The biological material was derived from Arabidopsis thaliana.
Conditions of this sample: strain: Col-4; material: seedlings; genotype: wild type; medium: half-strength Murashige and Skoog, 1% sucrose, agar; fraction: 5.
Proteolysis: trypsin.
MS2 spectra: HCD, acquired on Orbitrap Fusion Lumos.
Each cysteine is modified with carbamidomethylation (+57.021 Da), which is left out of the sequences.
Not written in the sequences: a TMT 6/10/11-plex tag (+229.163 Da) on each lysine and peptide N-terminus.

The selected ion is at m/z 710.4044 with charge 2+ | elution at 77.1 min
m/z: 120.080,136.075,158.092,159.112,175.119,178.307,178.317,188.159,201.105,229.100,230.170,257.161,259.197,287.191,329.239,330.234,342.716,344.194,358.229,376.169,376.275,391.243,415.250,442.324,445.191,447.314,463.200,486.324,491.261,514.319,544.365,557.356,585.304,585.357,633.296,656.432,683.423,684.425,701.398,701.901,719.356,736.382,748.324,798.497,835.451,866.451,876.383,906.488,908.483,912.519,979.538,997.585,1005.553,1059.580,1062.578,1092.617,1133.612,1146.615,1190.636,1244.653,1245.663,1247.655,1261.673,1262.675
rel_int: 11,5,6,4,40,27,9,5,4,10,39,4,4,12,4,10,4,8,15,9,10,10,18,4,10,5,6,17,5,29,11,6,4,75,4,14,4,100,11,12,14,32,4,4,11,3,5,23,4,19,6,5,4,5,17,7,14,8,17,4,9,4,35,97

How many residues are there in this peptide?
12 amino acid residues.

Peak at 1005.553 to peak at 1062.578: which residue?
Measured gap 57.025 versus residue mass 57.021: a match to glycine (G).

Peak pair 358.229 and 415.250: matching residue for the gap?
Gap of 57.021 observed, consistent with residue mass 57.021 for glycine (G).

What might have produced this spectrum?
GAGVAVPMFSVR - 99%

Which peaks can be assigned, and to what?
b(6) = 684.43, b(5) = 585.36, y(1) = 175.12, whole tag = 230.17, y(6) = 736.38, b(4) = 514.32, y(8) = 906.49, b(8) = 912.52, b(3) = 415.25, y(10) = 1062.58, a(4) = 486.32, b(2) = 358.23, a(6) = 656.43, y(6)-NH3 = 719.36, y(11) = 1133.61, b(1) = 287.19, parent-H2O²⁺+i = 701.90, immonium F = 120.08, y(7) = 835.45, parent-H2O²⁺ = 701.40, PM internal = 229.10, a(2) = 330.23, PMF internal = 376.17, y(3)-NH3 = 344.19, b(10) = 1146.62, y(1)-NH3 = 158.09, PMFS internal = 463.20, y(4)-NH3 = 491.26, b(9) = 1059.58, y(9) = 1005.55, y(2)-NH3 = 257.16, PM-CO internal = 201.11, a(1) = 259.20

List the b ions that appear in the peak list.
b1, b2, b3, b4, b5, b6, b8, b9 and b10.

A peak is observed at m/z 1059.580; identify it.
The peak at m/z 1059.580 is b(9): the first 9 residues (GAGVAVPMF), charge 1+.